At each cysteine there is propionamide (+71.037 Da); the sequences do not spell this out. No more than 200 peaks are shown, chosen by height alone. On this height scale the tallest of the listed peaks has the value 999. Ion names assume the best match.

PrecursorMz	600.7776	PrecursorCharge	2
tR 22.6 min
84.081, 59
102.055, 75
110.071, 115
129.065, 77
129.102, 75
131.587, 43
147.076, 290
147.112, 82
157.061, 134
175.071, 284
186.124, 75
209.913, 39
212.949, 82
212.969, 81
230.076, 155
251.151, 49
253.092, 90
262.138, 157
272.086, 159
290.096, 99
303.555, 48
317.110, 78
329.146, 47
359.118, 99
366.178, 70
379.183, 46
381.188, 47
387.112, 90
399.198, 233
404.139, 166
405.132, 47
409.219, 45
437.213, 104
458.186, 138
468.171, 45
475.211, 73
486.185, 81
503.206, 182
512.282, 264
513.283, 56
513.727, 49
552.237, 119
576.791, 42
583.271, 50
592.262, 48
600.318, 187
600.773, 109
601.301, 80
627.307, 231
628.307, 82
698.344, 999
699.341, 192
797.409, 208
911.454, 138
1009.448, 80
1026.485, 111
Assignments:
mz,ion
698.344,y6
147.076,a2
175.071,b2
512.282,y4
399.198,y3
627.307,y5
797.409,y7
699.341,y6 isotope
503.206,b5
404.139,b4
272.086,b3-H2O
262.138,y2
230.076,internal DN
911.454,y8
157.061,b2-H2O
110.071,immonium H
1026.485,y9
600.773,p++
437.213,internal ADLH
290.096,b3
387.112,b4-NH3
253.092,internal HD
147.112,y1
628.307,y5 isotope
486.185,b5-NH3
1009.448,y9-NH3
317.110,internal SDN
129.102,y1-H2O
475.211,a5
366.178,internal DLH
84.081,immonium K-NH3
513.283,y4 isotope
251.151,internal LH
592.262,p-NH3++
381.188,y3-H2O
329.146,internal DNV
Match: SSDNVADLHDK
Match confidence: 99%
Mods: none; Formula: C48H77N15O21; Theoretical neutral mass: 1199.5418 Da; Explained intensity: 79%; Bond coverage: 9 of 10; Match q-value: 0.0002; Taxon: Bos taurus; Measured neutral mass: 1199.541 Da; Peptide ends: one end was not made by the enzyme; Stretches of unproven order: none

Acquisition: Taxonomy: Bos taurus. The sample: strain: German Holstein; material: kidney cortex and medulla; medium: total mixed ration, 15% crude protein. Peptides were generated by digestion with trypsin. The spectra were recorded on Q Exactive HF.